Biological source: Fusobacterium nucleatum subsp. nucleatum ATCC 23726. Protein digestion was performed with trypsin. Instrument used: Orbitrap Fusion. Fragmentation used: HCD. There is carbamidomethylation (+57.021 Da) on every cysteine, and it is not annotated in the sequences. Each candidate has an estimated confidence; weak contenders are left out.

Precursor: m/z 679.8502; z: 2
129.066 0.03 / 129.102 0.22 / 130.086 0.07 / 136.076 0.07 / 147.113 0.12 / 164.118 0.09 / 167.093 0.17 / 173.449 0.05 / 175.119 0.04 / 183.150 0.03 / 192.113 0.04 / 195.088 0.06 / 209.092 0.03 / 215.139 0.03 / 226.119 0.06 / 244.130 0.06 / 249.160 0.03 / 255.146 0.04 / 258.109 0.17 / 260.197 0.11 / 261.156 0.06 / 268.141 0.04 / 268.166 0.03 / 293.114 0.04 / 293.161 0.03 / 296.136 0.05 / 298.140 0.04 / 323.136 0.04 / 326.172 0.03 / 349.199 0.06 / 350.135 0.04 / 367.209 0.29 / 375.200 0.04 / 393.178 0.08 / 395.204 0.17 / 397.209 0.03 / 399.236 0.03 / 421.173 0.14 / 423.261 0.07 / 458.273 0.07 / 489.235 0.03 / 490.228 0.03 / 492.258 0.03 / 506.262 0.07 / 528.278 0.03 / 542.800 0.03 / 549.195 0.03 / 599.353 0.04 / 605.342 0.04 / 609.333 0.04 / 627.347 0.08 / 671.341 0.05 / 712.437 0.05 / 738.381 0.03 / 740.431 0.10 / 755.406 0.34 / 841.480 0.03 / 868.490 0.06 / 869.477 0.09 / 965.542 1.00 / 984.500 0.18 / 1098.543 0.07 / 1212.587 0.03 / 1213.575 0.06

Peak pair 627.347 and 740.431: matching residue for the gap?
The gap equals 113.084 and corresponds to leucine or isoleucine (L/I), which has a residue mass of 113.084.

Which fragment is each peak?
m/z 129.102: y1-H2O+
m/z 130.086: y1-NH3+
m/z 147.113: y1+
m/z 215.139: a2+
m/z 244.130: y2-NH3+
m/z 261.156: y2+
m/z 375.200: y3+
m/z 399.236: b3+
m/z 490.228: y4+
m/z 528.278: b4+
m/z 599.353: a5+
m/z 609.333: b5-H2O+
m/z 627.347: b5+
m/z 671.341: prec-NH3++
m/z 712.437: a6+
m/z 740.431: b6+
m/z 841.480: a7+
m/z 869.477: b7+
m/z 984.500: b8+
m/z 1098.543: b9+
m/z 1212.587: b10+

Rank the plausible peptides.
ELREVLEDNNK
Probability: 99%
Likely also present: VTGHPIPAEVSPR, 2+, precursor 680.37. Ions: y1+ 175.119, b4+ 395.204, y4+ 458.273, b5+ 492.258, b6+ 605.342, y7+ 755.406, y8+ 868.490, y9+ 965.542